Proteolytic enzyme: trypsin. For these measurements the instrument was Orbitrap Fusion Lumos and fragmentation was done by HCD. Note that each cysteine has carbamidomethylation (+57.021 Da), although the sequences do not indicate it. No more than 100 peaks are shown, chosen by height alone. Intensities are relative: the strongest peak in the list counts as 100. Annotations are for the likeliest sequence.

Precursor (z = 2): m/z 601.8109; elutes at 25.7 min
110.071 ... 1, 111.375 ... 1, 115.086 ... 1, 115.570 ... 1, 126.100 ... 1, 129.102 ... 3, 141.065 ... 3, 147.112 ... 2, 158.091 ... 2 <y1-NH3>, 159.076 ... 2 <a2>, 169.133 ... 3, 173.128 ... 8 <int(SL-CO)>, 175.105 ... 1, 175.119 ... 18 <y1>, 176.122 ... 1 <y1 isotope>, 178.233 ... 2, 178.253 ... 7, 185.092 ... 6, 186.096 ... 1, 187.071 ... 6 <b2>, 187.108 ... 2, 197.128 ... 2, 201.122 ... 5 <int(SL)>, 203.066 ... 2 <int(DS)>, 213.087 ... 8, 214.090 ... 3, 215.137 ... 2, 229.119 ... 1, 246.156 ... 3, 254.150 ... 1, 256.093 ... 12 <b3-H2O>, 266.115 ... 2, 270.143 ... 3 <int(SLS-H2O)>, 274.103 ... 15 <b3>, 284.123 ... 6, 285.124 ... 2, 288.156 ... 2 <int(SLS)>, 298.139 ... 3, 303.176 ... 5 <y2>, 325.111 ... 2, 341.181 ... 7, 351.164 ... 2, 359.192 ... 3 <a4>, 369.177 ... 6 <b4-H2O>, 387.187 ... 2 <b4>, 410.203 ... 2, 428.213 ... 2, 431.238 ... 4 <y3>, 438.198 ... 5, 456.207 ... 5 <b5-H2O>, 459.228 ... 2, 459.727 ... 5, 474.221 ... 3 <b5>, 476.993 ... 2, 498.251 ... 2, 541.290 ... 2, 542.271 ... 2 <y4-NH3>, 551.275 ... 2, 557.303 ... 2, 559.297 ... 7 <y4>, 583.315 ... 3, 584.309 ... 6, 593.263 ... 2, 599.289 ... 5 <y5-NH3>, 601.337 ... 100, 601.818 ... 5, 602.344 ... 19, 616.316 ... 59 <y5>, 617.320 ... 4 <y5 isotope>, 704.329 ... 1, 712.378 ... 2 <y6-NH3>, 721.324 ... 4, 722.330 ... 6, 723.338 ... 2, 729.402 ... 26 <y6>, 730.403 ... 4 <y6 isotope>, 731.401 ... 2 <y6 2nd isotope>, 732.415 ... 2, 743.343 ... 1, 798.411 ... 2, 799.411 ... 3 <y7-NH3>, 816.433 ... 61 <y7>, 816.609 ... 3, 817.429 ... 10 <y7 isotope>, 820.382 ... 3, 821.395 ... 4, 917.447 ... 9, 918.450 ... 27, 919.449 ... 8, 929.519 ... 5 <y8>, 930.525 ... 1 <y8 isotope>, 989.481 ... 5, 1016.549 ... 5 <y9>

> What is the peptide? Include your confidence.
ADSLSIGQQQR (0.99)

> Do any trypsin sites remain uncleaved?
Missed cleavages: none.